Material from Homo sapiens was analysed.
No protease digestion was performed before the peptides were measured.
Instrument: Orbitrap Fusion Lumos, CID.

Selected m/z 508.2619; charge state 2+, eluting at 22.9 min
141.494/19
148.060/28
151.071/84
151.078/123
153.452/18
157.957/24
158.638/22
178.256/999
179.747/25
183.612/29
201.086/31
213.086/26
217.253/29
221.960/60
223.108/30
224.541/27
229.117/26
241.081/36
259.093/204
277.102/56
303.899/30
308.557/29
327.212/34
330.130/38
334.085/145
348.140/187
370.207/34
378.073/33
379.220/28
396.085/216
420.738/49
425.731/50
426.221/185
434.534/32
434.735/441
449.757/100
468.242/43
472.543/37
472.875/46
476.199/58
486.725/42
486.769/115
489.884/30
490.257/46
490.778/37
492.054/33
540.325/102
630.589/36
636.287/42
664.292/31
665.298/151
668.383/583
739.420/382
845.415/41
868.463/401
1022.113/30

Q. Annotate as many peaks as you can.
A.
- y(1)+ +E, 148.060
- y(2)+ +E, 277.102
- y(3)+ +A, 348.140
- y(4)+ +Q, 476.199
- y(7)+ +RNV, 845.415
- b(3)+ +GLR, 327.212
- b(5)+ +NV, 540.325
- b(6)+ +Q, 668.383
- b(7)+ +A, 739.420
- b(8)+ +E, 868.463
- b(8)++, 434.735
- y(2)-H2O+, 259.093
- y(3)-H2O+, 330.130
- b(8)-H2O++, 425.731
- b(8)-NH3++, 426.221
- int(AE), 201.086

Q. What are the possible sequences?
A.
#1 GLRNVQAEE: 0.99

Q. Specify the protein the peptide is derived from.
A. ATP synthase F(1) complex subunit alpha, mitochondrial (ATP5F1A, P25705), residues 86 to 94.